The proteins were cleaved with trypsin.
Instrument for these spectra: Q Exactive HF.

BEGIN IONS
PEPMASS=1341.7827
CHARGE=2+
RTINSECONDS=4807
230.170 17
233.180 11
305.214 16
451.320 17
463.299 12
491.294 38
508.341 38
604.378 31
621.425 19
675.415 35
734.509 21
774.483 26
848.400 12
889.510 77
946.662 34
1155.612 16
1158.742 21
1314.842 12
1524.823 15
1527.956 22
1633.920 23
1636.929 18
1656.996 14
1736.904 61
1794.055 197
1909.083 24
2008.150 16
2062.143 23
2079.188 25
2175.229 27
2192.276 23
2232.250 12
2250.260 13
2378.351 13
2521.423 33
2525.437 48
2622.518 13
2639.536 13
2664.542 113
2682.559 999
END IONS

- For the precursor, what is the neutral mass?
  From (m/z − 1.00728) × 2 we get 2681.551 Da.

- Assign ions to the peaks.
  451.32	y1
508.34	y2
621.43	y3
734.51	y4
946.66	y6
1158.74	y8
1314.84	y9
1527.96	y11
1657.00	y12
1794.06	y13
1909.08	y14
2008.15	y15
2079.19	y16
2192.28	y17
491.29	b1
604.38	b2
675.42	b3
774.48	b4
889.51	b5
1155.61	b7
1524.82	b10
1736.90	b12
2062.14	b15
2175.23	b16
2232.25	b17
463.30	a1
2682.56	precursor
305.21	whole tag

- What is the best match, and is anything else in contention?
  [TMTpro]-WLAVDHENVRPDIVLLGK[TMTpro] 0.99

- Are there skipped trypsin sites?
  Missed cleavages: none.

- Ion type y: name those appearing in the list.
  y1, y2, y3, y4, y6, y8, y9, y11, y12, y13, y14, y15, y16 and y17.

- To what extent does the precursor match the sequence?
  Error -0.2 ppm vs. calculated m/z 1341.7830.

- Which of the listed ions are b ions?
  b1, b2, b3, b4, b5, b7, b10, b12, b15, b16 and b17.